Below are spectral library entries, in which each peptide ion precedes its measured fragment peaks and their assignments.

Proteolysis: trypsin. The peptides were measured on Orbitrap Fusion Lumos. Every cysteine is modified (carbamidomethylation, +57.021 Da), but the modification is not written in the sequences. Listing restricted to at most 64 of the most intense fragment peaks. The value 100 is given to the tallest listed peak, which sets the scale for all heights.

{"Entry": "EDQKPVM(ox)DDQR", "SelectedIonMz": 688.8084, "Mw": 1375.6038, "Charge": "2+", "mass": [812.3877, 876.3856, 303.1768, 129.1020, 240.1333, 239.1499, 101.0707, 244.0924, 1312.6084, 1115.5192, 940.4789, 227.0652, 373.1348, 680.2960, 1294.5975, 355.1212, 418.2029, 532.9636, 1004.4794, 616.2676, 1004.4883, 1074.4418, 679.8011, 448.1815, 1132.5369, 779.3362, 257.1602, 574.2220, 175.1182, 531.9604, 557.7696, 858.3775, 1050.5205, 715.3386, 286.1513, 533.2329, 245.0760, 466.1927, 795.3667, 327.1286, 199.0699, 262.1022, 830.3718, 337.1512, 785.3733, 129.0656, 345.1399, 222.1232, 337.1111, 470.7457, 372.1866, 169.1329, 338.0973, 365.1446, 406.6974, 1010.4476, 217.0816, 591.2625, 550.9695, 178.2114, 181.0605, 501.2313, 638.3121, 510.2179], "abundance": [100, 86, 52, 34, 28, 14, 10, 9, 9, 9, 8, 8, 8, 7, 7, 7, 6, 6, 4, 4, 4, 4, 4, 4, 4, 4, 4, 4, 4, 4, 3, 3, 3, 3, 3, 3, 3, 3, 2, 2, 2, 2, 2, 2, 2, 2, 2, 2, 2, 2, 2, 2, 2, 2, 2, 2, 2, 2, 1, 1, 1, 1, 1, 1], "ion": ["y(7)-CH4SO", "y(7)", "y(2)", "", "", "", "imm Q", "internal DQ", "", "y(9)-NH3", "y(8)-CH4SO", "b(2)-H2O", "b(3)", "parent-NH3^2", "", "b(3)-H2O", "y(3)", "", "y(8)", "y(5)-CH4SO", "", "b(9)", "parent-H2O^2", "", "y(9)", "y(6)", "internal QK", "", "y(1)", "", "y(9)-H2O^2", "y(7)-H2O", "", "y(6)-CH4SO", "y(2)-NH3", "y(4)", "b(2)", "", "", "", "", "", "", "", "", "", "a(3)", "", "", "", "internal DQK", "", "", "", "", "", "a(2)", "", "", "", "", "b(4)", "", ""]}
Assignment confidence: 0.99

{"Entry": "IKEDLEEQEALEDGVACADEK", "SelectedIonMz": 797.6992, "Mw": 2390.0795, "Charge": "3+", "mass": [928.4290, 831.3771, 289.1614, 693.2856, 1349.5876, 964.4020, 1091.4944, 638.2922, 622.2508, 849.3748, 129.1021, 1205.5302, 1093.4458, 356.1553, 1185.5638, 911.4027, 217.1334, 491.2227, 258.1431, 640.2709, 462.2176, 276.1546, 519.2186, 1262.5536, 461.2095, 102.0549, 666.2877, 391.1804, 245.1274, 621.2651, 728.3820, 232.0743, 857.4202, 120.0808, 1075.4402, 347.1020, 458.2009, 502.1927, 985.4838, 734.3182, 503.2248, 486.1866, 258.1078, 1114.5134, 1263.5408, 355.1597, 369.1390, 418.1386, 486.2701, 272.1293, 243.1336, 185.0918, 474.1982, 772.3331, 792.3547, 240.0975, 332.1593, 373.1734, 175.1184, 259.0973, 649.2661, 1446.6398, 910.4162, 242.1134], "abundance": [100, 22, 22, 21, 16, 13, 13, 12, 12, 10, 9, 9, 8, 8, 7, 7, 7, 7, 6, 6, 6, 6, 6, 6, 5, 5, 5, 5, 5, 5, 5, 5, 5, 4, 4, 4, 4, 4, 4, 4, 3, 3, 3, 3, 3, 3, 3, 3, 3, 3, 3, 3, 3, 3, 3, 3, 2, 2, 2, 2, 2, 2, 2, 2], "ion": ["", "", "", "y(6)", "", "y(9)", "", "", "y(5)", "y(8)", "y(1)-H2O", "", "y(10)", "", "b(10)", "", "", "", "y(2)-H2O", "", "y(4)", "y(2)", "", "", "", "imm E", "", "y(3)", "", "", "b(6)", "", "b(7)", "", "", "internal CAD", "", "", "b(8)", "", "", "", "", "b(9)", "", "", "", "internal ACAD", "", "", "", "", "", "", "y(7)", "", "", "y(3)-H2O", "", "", "", "", "", ""]}
Assignment confidence: 0.98

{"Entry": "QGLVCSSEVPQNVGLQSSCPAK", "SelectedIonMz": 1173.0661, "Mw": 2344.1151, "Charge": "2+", "mass": [1385.6810, 947.4619, 299.1705, 381.2117, 315.2021, 649.2983, 353.2170, 777.3561, 843.3677, 1160.5663, 1046.5295, 398.2381, 439.2311, 541.2430, 1367.6653, 186.0876, 760.3318, 942.4338, 340.1609, 282.1432, 475.2311, 446.1353, 861.3743, 464.1469, 890.4377, 1484.7355, 226.1188, 562.2663, 1485.7594, 248.0698, 2328.1169, 281.1597, 1054.4729, 380.2268, 609.3355, 168.0757, 563.2189, 133.0424, 352.2358, 537.2672, 1071.4835, 370.2453, 271.1765, 450.2343, 317.0905, 960.4533, 737.4009, 430.2072, 459.2017, 592.3101, 316.1505, 826.3491, 147.1126, 411.2344, 347.1364, 545.1998, 329.1276, 299.0817, 1351.6259, 254.1494, 260.1063, 416.1601, 519.2559, 825.3625], "abundance": [100, 39, 37, 21, 20, 20, 18, 14, 14, 13, 12, 12, 11, 10, 10, 10, 8, 8, 8, 7, 6, 6, 6, 6, 6, 5, 5, 5, 5, 5, 4, 4, 4, 4, 4, 4, 4, 4, 3, 3, 3, 3, 3, 3, 3, 3, 3, 3, 3, 3, 3, 3, 2, 2, 2, 2, 2, 2, 2, 2, 2, 2, 2, 2], "ion": ["y(13)", "y(9)", "b(3)", "b(4)-NH3", "y(3)", "y(6)", "", "y(7)", "b(8)-H2O", "y(11)", "y(10)", "b(4)", "internal VPQN", "b(5)-NH3", "y(13)-H2O", "b(2)", "y(7)-NH3", "b(9)-H2O", "internal PQN", "b(3)-NH3", "y(4)", "", "b(8)", "internal CSSE", "y(8)", "y(14)", "internal PQ", "y(5)", "", "internal CS", "", "b(3)-H2O", "", "b(4)-H2O", "internal PQNVGL", "b(2)-H2O", "", "imm C(cam)", "", "", "", "a(4)", "a(3)", "", "", "b(9)", "", "", "", "", "internal SEV", "", "y(1)", "", "internal VCS", "", "internal CPA", "", "", "", "internal VC", "internal SCPA", "", ""]}
Assignment confidence: 0.99

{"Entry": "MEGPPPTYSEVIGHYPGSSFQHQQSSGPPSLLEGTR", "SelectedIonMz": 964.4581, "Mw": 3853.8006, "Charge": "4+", "mass": [2197.0574, 3440.6350, 1257.7136, 127.0865, 1200.6266, 2360.1145, 3343.5942, 1081.5261, 1328.6750, 2554.2095, 155.0812, 969.5375, 1026.5552, 233.0951, 2180.0408, 3423.6211, 110.0712, 1113.5905, 261.0902, 1244.5927, 333.1874, 1593.7957, 2667.2727, 318.1111, 104.0527, 706.3397, 973.5724, 874.4980, 653.3207, 1311.6569, 188.0738, 1593.7781, 551.3188, 688.3179, 984.4860, 464.2866, 872.4816, 1053.5288, 1456.7317, 258.1083, 887.4442, 869.3915, 2497.1765, 671.3354, 1178.5802, 240.0967, 339.1657, 741.3276, 346.2086, 604.2830, 1041.5210, 617.3636, 947.5167, 765.4540, 462.2314, 678.3418, 774.3519, 675.2979, 1703.8267, 2343.0984, 819.4199, 956.4887, 554.2524, 440.2128], "abundance": [100, 88, 34, 30, 29, 28, 27, 26, 26, 23, 22, 22, 21, 19, 19, 17, 17, 16, 15, 14, 13, 13, 12, 12, 12, 12, 11, 11, 11, 11, 10, 10, 10, 10, 9, 9, 8, 8, 8, 8, 8, 8, 8, 8, 7, 7, 7, 7, 7, 7, 7, 6, 6, 6, 6, 6, 6, 6, 6, 5, 5, 5, 5, 5], "ion": ["y(21)", "y(32)", "", "internal GP-CO", "y(12)", "y(22)", "y(31)", "", "y(13)", "y(24)", "internal GP", "y(9)", "y(10)", "a(2)", "y(21)-NH3", "y(32)-NH3", "imm H", "y(11)", "b(2)", "", "y(3)", "y(15)", "y(25)", "b(3)", "imm M", "", "", "", "", "y(13)-NH3", "", "", "", "", "", "", "y(8)", "", "y(14)", "", "", "b(16)-H2O^2", "y(23)", "", "", "", "internal SGPP", "", "", "", "", "", "", "", "y(4)", "", "", "internal PPTYSE", "y(16)-H2O", "y(22)-NH3", "", "", "", ""]}
Assignment confidence: 0.99

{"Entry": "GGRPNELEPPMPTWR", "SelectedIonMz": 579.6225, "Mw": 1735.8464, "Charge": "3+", "mass": [884.4429, 787.3914, 853.4150, 559.2980, 825.4203, 611.2888, 724.3731, 696.3788, 690.3378, 583.2925, 175.1188, 201.1055, 679.3530, 276.1335, 102.0549, 271.1491, 229.1001, 835.3950, 120.0807, 769.4264, 542.2715, 1047.5161, 594.2628, 482.2462, 867.4192, 1013.4853, 950.4670, 562.2993, 322.1873, 326.1481, 153.1020, 995.4788, 740.3281, 915.4702, 339.6872, 451.2684, 768.4297, 341.1440, 563.2826, 271.0944, 227.1026, 809.4244, 728.3435, 293.1125, 462.2471, 288.2021, 882.5099, 708.3425, 271.1809, 215.1386, 212.1027, 678.3693, 825.4103, 707.3498, 243.1318], "abundance": [100, 56, 55, 35, 27, 26, 16, 11, 9, 5, 5, 5, 4, 4, 3, 3, 3, 3, 3, 3, 3, 3, 3, 3, 3, 3, 3, 2, 2, 2, 2, 2, 2, 2, 2, 1, 1, 1, 1, 1, 1, 1, 1, 1, 1, 1, 1, 1, 1, 1, 1, 1, 1, 1, 1], "ion": ["y(7)", "y(6)", "b(8)", "y(4)", "a(8)", "b(6)", "b(7)", "a(7)", "y(5)", "a(6)", "y(1)", "internal PM-CO", "", "", "imm E", "b(3)", "internal PM", "", "", "", "y(4)-NH3", "b(10)", "b(6)-NH3", "b(5)", "y(7)-NH3", "y(8)", "b(9)", "", "", "", "", "y(8)-H2O", "", "", "", "", "", "internal PNE", "", "", "internal EP", "", "", "", "y(3)", "", "", "", "", "internal EL-CO", "internal PN", "", "", "b(7)-NH3", "internal EL"]}
Assignment confidence: 0.99

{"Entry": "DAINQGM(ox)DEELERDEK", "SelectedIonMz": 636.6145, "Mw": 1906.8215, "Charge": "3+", "mass": [1608.6783, 159.0761, 1302.5814, 1366.5784, 1476.6199, 1544.6813, 276.1541, 1413.6171, 187.0709, 1591.6534, 147.1126, 1527.6545, 258.1443, 129.1021, 918.4454, 1162.5186, 243.1082, 789.4106, 1101.4159, 132.0763, 1047.4918, 226.0822, 547.2830, 787.8336, 578.7712, 676.3278, 130.0857, 829.8842, 157.1331, 1366.5566, 240.1345, 334.1382, 788.3247, 581.7684, 773.8411, 755.3242, 747.8256, 1048.4814, 228.1346, 300.1573, 101.0704, 141.0654, 1027.4451, 715.8231, 779.3176, 772.3640, 756.3156, 753.3001, 1368.5779, 861.8968, 102.0544, 391.1830, 268.1299, 740.3095, 840.3253, 175.1186, 244.1664, 143.1179, 1776.4714, 406.2090, 399.9862, 643.2945, 110.0707, 583.2421], "abundance": [100, 75, 65, 59, 57, 49, 45, 41, 40, 38, 33, 33, 26, 26, 26, 25, 21, 19, 18, 18, 17, 17, 16, 16, 15, 14, 14, 14, 14, 13, 12, 12, 12, 11, 11, 11, 11, 11, 11, 10, 10, 10, 10, 9, 8, 8, 8, 8, 8, 8, 7, 7, 7, 7, 7, 7, 7, 7, 7, 7, 7, 7, 7, 6], "ion": ["y(13)", "a(2)", "y(11)-CH4SO", "y(11)", "y(12)-H2O", "y(13)-CH4SO", "y(2)", "", "b(2)", "y(13)-NH3", "y(1)", "", "y(2)-H2O", "y(1)-H2O", "y(7)", "y(9)", "internal NQ", "y(6)", "b(10)-H2O", "", "y(8)", "", "y(4)", "", "", "y(5)", "y(1)-NH3", "", "", "", "", "", "", "y(9)^2", "", "", "y(12)^2", "", "internal IN", "b(3)", "imm Q", "", "", "y(12)-CH4SO^2", "", "", "", "", "", "", "imm E", "y(3)", "", "", "", "", "", "", "", "", "", "", "", ""]}
Assignment confidence: 0.99